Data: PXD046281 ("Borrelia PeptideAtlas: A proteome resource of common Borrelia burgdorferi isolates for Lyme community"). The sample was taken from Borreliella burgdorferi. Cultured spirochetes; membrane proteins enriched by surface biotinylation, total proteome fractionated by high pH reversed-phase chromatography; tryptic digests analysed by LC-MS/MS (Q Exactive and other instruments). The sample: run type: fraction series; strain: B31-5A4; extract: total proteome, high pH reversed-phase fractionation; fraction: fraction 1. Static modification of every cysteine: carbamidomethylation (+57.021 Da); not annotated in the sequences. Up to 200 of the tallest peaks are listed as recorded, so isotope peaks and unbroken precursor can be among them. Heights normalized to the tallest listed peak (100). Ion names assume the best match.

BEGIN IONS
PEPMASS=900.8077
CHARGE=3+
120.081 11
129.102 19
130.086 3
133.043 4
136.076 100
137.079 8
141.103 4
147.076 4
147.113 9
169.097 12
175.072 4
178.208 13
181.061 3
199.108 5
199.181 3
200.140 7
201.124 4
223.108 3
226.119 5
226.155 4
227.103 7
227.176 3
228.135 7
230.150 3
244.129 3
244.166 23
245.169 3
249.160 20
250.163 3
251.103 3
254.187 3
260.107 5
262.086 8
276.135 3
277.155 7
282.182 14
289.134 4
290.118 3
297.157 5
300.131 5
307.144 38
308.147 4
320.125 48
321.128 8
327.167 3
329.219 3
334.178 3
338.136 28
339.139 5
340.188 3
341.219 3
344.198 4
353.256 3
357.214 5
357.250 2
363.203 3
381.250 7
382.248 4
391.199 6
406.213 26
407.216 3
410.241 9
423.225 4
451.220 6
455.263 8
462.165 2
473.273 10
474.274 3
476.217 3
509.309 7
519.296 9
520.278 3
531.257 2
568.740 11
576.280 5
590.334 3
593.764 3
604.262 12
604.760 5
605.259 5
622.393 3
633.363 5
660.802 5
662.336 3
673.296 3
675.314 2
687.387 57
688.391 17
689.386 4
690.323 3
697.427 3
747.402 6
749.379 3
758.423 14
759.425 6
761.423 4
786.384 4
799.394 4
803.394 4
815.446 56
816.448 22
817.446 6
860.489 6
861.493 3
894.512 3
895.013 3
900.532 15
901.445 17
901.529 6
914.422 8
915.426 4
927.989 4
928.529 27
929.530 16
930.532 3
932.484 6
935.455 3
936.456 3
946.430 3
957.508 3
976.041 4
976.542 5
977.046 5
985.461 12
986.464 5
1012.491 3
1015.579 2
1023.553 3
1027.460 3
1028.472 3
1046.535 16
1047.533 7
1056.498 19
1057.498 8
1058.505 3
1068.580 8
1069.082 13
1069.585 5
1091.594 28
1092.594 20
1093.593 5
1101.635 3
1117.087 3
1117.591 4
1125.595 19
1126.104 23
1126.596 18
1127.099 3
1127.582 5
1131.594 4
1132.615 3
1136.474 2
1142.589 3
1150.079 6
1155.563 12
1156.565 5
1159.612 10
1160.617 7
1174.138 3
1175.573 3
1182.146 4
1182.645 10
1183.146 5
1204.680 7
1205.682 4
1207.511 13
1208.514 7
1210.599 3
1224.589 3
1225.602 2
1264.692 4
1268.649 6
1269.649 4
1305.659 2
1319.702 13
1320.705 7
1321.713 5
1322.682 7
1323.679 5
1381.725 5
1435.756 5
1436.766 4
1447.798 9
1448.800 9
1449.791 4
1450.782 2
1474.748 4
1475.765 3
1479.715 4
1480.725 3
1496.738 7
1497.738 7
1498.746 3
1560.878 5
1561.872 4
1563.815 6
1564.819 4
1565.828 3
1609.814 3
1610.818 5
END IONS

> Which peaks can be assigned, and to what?
129.102 -> y1-18, 130.086 -> y1-17, 133.043 -> imm(C(cam)), 136.076 -> imm(Y), 137.079 -> imm(Y) 13C, 141.103 -> internal-AP-28, 147.076 -> a2, 147.113 -> y1, 169.097 -> internal-AP, 175.072 -> b2, 199.181 -> internal-LI-28, 200.140 -> internal-IN-28, 223.108 -> internal-SY-28, 226.119 -> internal-GAP, 227.176 -> internal-LI, 228.135 -> internal-IN, 244.129 -> internal-KD, 249.160 -> internal-YI-28, 250.163 -> internal-YI-28 13C, 251.103 -> internal-SY, 260.107 -> internal-VC, 277.155 -> internal-YI, 282.182 -> internal-PAI, 289.134 -> y2-18, 290.118 -> y2-17, 297.157 -> internal-GAPA, 300.131 -> internal-NGQ, 307.144 -> y2, 308.147 -> y2 13C, 320.125 -> b3-18, 321.128 -> b3-18 13C, 334.178 -> internal-YIG, 338.136 -> b3, 339.139 -> b3 13C, 341.219 -> internal-GGLI, 344.198 -> y6^2, 357.214 -> internal-IKD, 381.250 -> internal-PAIV, 382.248 -> internal-PAIV 13C, 391.199 -> internal-YIN, 406.213 -> y3, 407.216 -> y3 13C, 423.225 -> a4, 451.220 -> b4, 519.296 -> y4, 520.278 -> internal-KDIY, 590.334 -> y5, 687.387 -> y6, 688.391 -> y6 13C, 689.386 -> y6 13C2, 758.423 -> y7, 759.425 -> y7 13C, 815.446 -> y8, 816.448 -> y8 13C, 817.446 -> y8 13C2, 894.512 -> y17^2, 895.013 -> y17^2 13C, 928.529 -> y9, 929.530 -> y9 13C, 930.532 -> y9 13C2, 976.041 -> y18^2, 976.542 -> y18^2 13C, 977.046 -> y18^2 13C2, 1068.580 -> y20^2, 1069.082 -> y20^2 13C, 1069.585 -> y20^2 13C2, 1091.594 -> y10, 1092.594 -> y10 13C, 1093.593 -> y10 13C2, 1117.087 -> y21-17^2, 1117.591 -> y21-17^2 13C, 1125.595 -> y21^2, 1126.104 -> y21^2 13C, 1126.596 -> y21^2 13C2, 1127.099 -> y21^2 13C3, 1182.146 -> y22^2, 1182.645 -> y22^2 13C, 1183.146 -> y22^2 13C2, 1204.680 -> y11, 1205.682 -> y11 13C, 1268.649 -> b24-18^2, 1319.702 -> y12, 1320.705 -> y12 13C, 1321.713 -> y12 13C2, 1381.725 -> b13, 1447.798 -> y13, 1448.800 -> y13 13C, 1449.791 -> y13 13C2, 1450.782 -> y13 13C3, 1479.715 -> b14-17, 1480.725 -> b14-17 13C, 1496.738 -> b14, 1497.738 -> b14 13C, 1498.746 -> b14 13C2, 1560.878 -> y14, 1561.872 -> y14 13C, 1609.814 -> b15, 1610.818 -> b15 13C

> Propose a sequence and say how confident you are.
SSYINGQYGGLIKDIYIGAPAIVCK
Certainty: near certain, 99%

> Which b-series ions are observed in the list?
b2, b3, b4, b13, b14 and b15.